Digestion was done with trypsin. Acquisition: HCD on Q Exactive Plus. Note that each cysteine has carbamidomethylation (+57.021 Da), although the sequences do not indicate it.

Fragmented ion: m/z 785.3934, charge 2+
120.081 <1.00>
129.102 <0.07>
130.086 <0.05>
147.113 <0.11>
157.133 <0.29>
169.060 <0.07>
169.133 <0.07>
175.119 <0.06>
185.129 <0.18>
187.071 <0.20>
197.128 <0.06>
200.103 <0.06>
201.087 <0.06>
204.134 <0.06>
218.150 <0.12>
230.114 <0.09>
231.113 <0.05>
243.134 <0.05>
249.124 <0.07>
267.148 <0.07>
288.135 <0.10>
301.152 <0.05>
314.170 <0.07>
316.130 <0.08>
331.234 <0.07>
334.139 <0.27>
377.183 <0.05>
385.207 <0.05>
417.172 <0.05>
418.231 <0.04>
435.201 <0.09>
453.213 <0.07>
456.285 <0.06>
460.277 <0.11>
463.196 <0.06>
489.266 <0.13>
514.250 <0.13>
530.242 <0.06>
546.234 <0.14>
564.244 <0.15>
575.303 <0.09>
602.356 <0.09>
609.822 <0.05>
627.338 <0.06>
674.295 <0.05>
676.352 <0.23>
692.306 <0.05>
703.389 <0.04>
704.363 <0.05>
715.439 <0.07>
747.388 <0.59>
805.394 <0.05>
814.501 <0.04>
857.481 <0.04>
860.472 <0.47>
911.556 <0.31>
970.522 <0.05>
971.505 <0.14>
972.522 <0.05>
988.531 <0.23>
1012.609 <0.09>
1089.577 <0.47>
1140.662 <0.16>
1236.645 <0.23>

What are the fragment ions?
147.11 y_1
218.15 y_2
331.23 y_3
460.28 y_4
575.30 y_5
676.35 y_6
747.39 y_7
860.47 y_8
988.53 y_9
1089.58 y_10
1236.65 y_11
187.07 b_2
334.14 b_3
129.10 y_1-H2O
130.09 y_1-NH3
970.52 y_9-H2O
971.51 y_9-NH3
609.82 y_11-H2O++
169.06 b_2-H2O
316.13 b_3-H2O
463.20 b_4-H2O
564.24 b_5-H2O
692.31 b_6-H2O
805.39 b_7-H2O
230.11 int(TQ)
231.11 int(FT-H2O)
243.13 int(EL)
249.12 int(FT)
377.18 int(FTQ)
453.21 int(GFFT)
120.08 imm F

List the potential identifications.
EGFFTQLATDELAK, high
Likely also present: AIEAEITAQASQGATPVLLAVDGK, 3+, precursor 785.09. Ions: b_2 185.13, y_2 204.13, b_3 314.17, b_4 385.21, y_4 418.23, y_5 489.27, b_5 514.25, b_6 627.34, y_7 715.44, y_8 814.50, y_9 911.56, y_10 1012.61, y_12 1140.66